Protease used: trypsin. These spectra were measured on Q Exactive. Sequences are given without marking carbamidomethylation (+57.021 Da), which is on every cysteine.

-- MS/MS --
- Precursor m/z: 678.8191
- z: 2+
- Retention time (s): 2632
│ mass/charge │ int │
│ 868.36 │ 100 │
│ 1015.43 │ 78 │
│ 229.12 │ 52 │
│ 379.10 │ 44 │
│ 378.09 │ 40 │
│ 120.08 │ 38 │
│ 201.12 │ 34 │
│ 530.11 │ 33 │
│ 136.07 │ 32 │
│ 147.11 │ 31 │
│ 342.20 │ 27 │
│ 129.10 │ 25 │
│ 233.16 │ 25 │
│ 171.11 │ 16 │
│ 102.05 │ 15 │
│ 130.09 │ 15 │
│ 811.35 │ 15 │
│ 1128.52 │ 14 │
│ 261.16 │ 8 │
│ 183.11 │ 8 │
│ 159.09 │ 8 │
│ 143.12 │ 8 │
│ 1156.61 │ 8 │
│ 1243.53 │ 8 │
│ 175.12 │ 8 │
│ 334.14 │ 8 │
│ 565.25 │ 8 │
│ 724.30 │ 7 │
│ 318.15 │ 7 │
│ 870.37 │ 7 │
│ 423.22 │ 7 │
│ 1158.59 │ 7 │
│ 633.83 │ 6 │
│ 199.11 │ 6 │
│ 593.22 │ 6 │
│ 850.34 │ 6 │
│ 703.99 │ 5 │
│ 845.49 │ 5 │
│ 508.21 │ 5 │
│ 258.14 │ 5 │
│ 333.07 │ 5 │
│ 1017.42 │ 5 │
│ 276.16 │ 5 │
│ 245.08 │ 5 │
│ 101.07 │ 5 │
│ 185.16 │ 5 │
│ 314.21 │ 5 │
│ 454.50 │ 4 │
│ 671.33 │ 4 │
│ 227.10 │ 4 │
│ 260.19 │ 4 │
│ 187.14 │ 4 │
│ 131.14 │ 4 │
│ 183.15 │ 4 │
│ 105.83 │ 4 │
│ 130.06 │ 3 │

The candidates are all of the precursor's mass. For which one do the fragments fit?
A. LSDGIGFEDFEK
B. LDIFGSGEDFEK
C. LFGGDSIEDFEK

It's B: LDIFGSGEDFEK. b and y ions with a match: 5 for A, 11 for B and 5 for C.

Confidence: 0.99
What each peak is:
E immonium	102.05
F immonium	120.08
y1-H2O	129.10
y1-NH3	130.09
y1	147.11
a2	201.12
b2	229.12
internal-IF-CO	233.16
y2-H2O	258.14
internal-IF	261.16
y2	276.16
a3	314.21
b3	342.20
y3	423.22
y9^2	508.21
y6	724.30
y7	811.35
y8-H2O	850.34
y8	868.36
y9	1015.43
y10	1128.52
y11	1243.53